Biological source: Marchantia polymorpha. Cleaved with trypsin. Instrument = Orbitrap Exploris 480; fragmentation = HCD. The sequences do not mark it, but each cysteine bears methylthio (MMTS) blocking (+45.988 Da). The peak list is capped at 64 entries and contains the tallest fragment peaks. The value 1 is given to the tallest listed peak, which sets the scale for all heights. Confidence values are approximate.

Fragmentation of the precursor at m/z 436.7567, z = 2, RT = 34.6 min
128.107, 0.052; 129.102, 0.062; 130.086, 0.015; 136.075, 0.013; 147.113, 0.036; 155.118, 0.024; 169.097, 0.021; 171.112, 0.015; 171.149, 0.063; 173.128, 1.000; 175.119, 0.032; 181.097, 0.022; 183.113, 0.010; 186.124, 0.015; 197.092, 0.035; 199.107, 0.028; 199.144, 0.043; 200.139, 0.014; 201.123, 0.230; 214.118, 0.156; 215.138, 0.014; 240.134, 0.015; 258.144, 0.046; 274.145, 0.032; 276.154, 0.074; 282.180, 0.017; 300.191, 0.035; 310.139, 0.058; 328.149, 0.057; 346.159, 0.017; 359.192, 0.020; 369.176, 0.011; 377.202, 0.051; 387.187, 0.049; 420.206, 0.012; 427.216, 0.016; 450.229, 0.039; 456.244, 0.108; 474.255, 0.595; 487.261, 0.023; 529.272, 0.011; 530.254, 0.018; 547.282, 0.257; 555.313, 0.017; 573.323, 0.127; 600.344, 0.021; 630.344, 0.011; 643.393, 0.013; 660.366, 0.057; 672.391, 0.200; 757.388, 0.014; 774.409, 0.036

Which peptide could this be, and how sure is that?
TVVVPTEK
Posterior probability: 99%

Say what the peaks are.
147.113 is y1 +K, 276.154 is y2 +E, 377.202 is y3 +T, 474.255 is y4 +P, 573.323 is y5 +V, 672.391 is y6 +V, 201.123 is b2 +TV, 300.191 is b3 +V, 129.102 is y1-H2O, 130.086 is y1-NH3, 258.144 is y2-H2O, 359.192 is y3-H2O, 456.244 is y4-H2O, 555.313 is y5-H2O, 183.113 is b2-H2O, 282.180 is b3-H2O, 173.128 is a2, 171.112 is int(PT-CO), 171.149 is int(VV-CO), 181.097 is int(PT-H2O), 199.107 is int(PT), 199.144 is int(VV), 310.139 is int(PTE-H2O), 328.149 is int(PTE), 427.216 is int(VPTE)

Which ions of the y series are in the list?
y1, y2, y3, y4, y5 and y6.

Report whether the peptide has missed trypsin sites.
There are none.